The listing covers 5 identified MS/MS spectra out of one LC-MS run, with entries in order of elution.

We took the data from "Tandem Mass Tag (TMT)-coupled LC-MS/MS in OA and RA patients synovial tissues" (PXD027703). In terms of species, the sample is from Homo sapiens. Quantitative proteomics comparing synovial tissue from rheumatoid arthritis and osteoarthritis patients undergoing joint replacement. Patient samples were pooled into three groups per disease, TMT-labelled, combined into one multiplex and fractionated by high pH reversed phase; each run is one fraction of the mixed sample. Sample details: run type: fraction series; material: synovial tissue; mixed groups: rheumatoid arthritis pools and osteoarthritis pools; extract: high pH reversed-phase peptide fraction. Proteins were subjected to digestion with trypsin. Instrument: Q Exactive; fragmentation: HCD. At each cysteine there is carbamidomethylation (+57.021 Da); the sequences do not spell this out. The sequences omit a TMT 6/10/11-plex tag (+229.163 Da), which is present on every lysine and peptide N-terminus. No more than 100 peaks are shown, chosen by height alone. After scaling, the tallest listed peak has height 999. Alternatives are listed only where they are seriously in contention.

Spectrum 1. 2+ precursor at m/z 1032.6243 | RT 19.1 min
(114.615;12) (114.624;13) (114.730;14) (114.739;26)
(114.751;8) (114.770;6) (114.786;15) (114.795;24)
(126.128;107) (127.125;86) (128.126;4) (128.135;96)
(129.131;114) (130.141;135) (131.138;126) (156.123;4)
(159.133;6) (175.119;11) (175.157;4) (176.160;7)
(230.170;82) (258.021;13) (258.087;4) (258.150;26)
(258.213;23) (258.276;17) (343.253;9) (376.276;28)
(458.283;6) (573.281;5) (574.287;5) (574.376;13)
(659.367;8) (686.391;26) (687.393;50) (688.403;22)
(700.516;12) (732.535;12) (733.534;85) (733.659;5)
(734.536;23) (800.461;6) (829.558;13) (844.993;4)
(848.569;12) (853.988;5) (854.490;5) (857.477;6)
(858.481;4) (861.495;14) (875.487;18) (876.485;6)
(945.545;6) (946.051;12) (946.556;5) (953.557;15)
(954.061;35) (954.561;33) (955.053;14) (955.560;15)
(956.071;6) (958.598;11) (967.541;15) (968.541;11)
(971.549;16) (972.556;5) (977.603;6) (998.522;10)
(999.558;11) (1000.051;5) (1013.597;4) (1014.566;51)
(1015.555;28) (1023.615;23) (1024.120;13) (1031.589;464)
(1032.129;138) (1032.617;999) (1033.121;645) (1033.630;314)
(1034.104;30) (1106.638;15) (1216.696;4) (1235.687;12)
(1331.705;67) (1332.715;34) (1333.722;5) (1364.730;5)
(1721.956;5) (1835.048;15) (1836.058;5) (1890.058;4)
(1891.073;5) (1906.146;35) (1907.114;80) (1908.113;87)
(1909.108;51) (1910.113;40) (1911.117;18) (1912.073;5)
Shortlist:
1. LKEEEEDKK (prob. 99%)
Fragment ions:
126.128	reporter ion
127.125	reporter ion
128.126	reporter ion
128.135	reporter ion
129.131	reporter ion
130.141	reporter ion
131.138	reporter ion
230.170	tag ion
343.253	b1
376.276	y1
700.516	b2
733.534	y2
734.536	y2 isotope
829.558	b3
844.993	b8^2+
848.569	y3
861.495	y8^2+
958.598	b4
977.603	y4
1023.615	prec-H2O^2+
1024.120	prec-H2O^2+ isotope
1032.617	prec^2+
1033.121	prec^2+ isotope
1033.630	prec^2+ 2nd isotope
1106.638	y5
1216.696	b6
1235.687	y6
1331.705	b7
1332.715	b7 isotope
1333.722	b7 2nd isotope
1364.730	y7

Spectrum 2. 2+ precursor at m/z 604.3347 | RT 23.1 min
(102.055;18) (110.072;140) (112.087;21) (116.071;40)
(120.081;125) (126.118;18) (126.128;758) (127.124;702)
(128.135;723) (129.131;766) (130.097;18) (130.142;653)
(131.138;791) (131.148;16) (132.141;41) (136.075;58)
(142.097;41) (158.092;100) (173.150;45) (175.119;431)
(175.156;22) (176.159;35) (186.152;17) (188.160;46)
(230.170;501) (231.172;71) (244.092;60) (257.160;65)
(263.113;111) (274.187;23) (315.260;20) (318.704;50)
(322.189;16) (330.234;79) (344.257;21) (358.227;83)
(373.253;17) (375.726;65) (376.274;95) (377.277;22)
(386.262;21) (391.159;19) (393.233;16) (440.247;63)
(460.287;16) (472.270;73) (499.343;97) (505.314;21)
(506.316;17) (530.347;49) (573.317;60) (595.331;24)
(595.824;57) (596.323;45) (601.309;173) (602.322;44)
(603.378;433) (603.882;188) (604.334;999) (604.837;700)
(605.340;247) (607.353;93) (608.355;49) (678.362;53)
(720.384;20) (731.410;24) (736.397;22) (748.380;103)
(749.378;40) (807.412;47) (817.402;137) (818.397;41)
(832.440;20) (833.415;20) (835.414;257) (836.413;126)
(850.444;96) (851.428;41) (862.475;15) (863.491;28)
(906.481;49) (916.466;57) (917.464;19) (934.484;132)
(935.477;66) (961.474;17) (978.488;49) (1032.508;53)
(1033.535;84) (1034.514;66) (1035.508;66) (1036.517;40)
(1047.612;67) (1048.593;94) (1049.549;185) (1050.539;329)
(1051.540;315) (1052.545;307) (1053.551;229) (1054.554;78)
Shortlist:
1. QNEFSVVR (prob. 99%)
Fragment ions:
102.055	imm. E
112.087	imm. R-NH3
120.081	imm. F
126.118	reporter ion
126.128	reporter ion
127.124	reporter ion
128.135	reporter ion
129.131	reporter ion
130.142	reporter ion
131.138	reporter ion
131.148	reporter ion
132.141	reporter ion isotope
158.092	y1-NH3
175.119	y1
230.170	tag ion
231.172	tag ion isotope
244.092	internal-NE
257.160	y2-NH3
274.187	y2
330.234	a1
358.227	b1
373.253	y3
391.159	internal-NEF
460.287	y4
472.270	b2
573.317	a3
595.331	prec-H2O^2+
595.824	prec-NH3^2+
596.323	prec-NH3^2+ isotope
601.309	b3
604.334	prec^2+
604.837	prec^2+ isotope
605.340	prec^2+ 2nd isotope
607.353	y5
608.355	y5 isotope
720.384	a4
736.397	y6
748.380	b4
749.378	b4 isotope
807.412	a5
817.402	b5-H2O
832.440	y7-H2O
833.415	y7-NH3
835.414	b5
836.413	b5 isotope
850.444	y7
906.481	a6
916.466	b6-H2O
917.464	b6-H2O isotope
934.484	b6
1033.535	b7

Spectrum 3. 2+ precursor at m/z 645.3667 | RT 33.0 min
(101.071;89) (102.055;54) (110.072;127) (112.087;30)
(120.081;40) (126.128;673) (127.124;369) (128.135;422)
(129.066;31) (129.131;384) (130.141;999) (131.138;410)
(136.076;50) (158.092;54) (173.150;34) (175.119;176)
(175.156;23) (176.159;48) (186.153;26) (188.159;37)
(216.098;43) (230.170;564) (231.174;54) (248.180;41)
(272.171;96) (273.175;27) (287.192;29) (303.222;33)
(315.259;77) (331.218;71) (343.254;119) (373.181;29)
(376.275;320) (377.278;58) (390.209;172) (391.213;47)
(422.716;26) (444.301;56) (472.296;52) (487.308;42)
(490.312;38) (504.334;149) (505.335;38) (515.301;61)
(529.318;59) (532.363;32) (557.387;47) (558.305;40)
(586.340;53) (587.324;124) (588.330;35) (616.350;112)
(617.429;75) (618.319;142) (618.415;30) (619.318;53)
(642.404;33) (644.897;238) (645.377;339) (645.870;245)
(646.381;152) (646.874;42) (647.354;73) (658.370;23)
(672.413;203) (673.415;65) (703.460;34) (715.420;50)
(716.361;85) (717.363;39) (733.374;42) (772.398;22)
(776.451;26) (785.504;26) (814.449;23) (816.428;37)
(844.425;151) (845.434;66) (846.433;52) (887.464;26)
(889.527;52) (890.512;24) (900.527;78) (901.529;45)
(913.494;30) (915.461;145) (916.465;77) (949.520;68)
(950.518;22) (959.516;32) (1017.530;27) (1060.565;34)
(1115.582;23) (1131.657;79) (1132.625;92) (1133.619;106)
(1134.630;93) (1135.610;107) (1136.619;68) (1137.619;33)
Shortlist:
1. TLLDIDNTR (prob. 99%)
Fragment ions:
112.087	imm. R-NH3
126.128	reporter ion
127.124	reporter ion
128.135	reporter ion
129.131	reporter ion
130.141	reporter ion
131.138	reporter ion
158.092	y1-NH3
175.119	y1
230.170	tag ion
231.174	tag ion isotope
303.222	a1
331.218	b1
373.181	y3-NH3
390.209	y3
391.213	y3 isotope
444.301	b2
557.387	b3
618.319	y5
619.318	y5 isotope
672.413	b4
673.415	b4 isotope
785.504	b5
900.527	b6
901.529	b6 isotope
959.516	y8

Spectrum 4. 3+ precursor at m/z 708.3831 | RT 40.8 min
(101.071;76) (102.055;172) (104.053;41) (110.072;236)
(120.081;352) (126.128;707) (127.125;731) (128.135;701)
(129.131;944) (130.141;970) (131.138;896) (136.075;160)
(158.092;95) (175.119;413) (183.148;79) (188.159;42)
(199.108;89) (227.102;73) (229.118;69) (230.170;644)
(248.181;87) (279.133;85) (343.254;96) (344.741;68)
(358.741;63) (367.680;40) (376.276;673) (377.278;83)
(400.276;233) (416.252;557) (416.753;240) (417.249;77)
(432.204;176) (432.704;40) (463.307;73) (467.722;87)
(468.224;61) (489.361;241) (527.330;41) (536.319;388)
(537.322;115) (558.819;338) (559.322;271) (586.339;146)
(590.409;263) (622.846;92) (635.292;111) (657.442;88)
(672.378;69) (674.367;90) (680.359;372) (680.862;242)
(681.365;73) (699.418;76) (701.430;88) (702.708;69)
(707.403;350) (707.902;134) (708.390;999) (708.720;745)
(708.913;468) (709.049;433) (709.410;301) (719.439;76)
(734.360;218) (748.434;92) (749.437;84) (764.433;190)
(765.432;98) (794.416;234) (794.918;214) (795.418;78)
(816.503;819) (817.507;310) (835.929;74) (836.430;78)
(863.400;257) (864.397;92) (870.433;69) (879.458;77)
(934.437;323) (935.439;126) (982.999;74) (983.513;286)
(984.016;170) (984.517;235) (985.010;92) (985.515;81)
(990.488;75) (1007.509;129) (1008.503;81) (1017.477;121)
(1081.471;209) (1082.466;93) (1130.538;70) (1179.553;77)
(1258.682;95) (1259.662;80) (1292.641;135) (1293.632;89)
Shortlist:
1. KEDLGDQDLDTFLR (prob. 99%)
Fragment ions:
101.071	imm. Q
102.055	imm. E
120.081	imm. F
126.128	reporter ion
127.125	reporter ion
128.135	reporter ion
129.131	reporter ion
130.141	reporter ion
131.138	reporter ion
158.092	y1-NH3
175.119	y1
230.170	tag ion
358.741	b2^2+
416.252	b3^2+
416.753	b3^2+ isotope
536.319	y4
537.322	y4 isotope
558.819	b6^2+
559.322	b6^2+ isotope
622.846	b7^2+
680.359	b8^2+
680.862	b8^2+ isotope
681.365	b8^2+ 2nd isotope
702.708	prec-NH3^3+
764.433	y6
765.432	y6 isotope
794.416	b10^2+
794.918	b10^2+ isotope
795.418	b10^2+ 2nd isotope
835.929	b11-H2O^2+
836.430	b11-H2O^2+ isotope
879.458	y7
990.488	y8-NH3
1007.509	y8
1179.553	y10
1292.641	y11

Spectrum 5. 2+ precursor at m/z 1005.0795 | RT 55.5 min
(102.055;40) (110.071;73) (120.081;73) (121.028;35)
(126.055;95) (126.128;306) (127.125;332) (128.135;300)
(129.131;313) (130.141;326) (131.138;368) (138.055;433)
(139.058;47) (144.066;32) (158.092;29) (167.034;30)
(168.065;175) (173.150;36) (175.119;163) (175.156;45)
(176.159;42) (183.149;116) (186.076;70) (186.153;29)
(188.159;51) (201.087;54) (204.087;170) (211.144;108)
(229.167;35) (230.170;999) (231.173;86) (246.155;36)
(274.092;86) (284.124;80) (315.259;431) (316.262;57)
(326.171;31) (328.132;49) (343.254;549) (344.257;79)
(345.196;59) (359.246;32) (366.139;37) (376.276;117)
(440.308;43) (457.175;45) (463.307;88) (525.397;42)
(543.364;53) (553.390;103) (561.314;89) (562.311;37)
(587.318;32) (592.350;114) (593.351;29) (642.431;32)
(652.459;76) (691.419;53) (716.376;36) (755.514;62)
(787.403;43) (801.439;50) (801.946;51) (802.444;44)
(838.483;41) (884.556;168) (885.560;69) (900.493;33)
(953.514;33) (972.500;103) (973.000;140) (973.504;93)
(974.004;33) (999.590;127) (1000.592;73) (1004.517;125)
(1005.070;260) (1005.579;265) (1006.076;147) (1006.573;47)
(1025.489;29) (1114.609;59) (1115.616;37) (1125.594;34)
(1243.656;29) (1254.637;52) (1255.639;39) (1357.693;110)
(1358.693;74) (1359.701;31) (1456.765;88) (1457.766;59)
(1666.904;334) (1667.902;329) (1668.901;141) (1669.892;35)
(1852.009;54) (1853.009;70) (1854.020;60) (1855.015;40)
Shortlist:
1. LPIVNEDDELVAIIAR (prob. 99%)
Fragment ions:
102.055	imm. E
126.128	reporter ion
127.125	reporter ion
128.135	reporter ion
129.131	reporter ion
130.141	reporter ion
131.138	reporter ion
158.092	y1-NH3
175.119	y1
230.170	tag ion
231.173	tag ion isotope
246.155	y2
315.259	a1
316.262	a1 isotope
343.254	b1
344.257	b1 isotope
359.246	y3
440.308	b2
525.397	a3
543.364	y5
553.390	b3
642.431	y6
652.459	b4
755.514	y7
884.556	y8
885.560	y8 isotope
999.590	y9
1000.592	y9 isotope
1114.609	y10
1115.616	y10 isotope
1125.594	b8
1243.656	y11
1254.637	b9
1255.639	b9 isotope
1357.693	y12
1358.693	y12 isotope
1359.701	y12 2nd isotope
1456.765	y13
1457.766	y13 isotope
1666.904	y15
1667.902	y15 isotope
1668.901	y15 2nd isotope
1669.892	y15 3rd isotope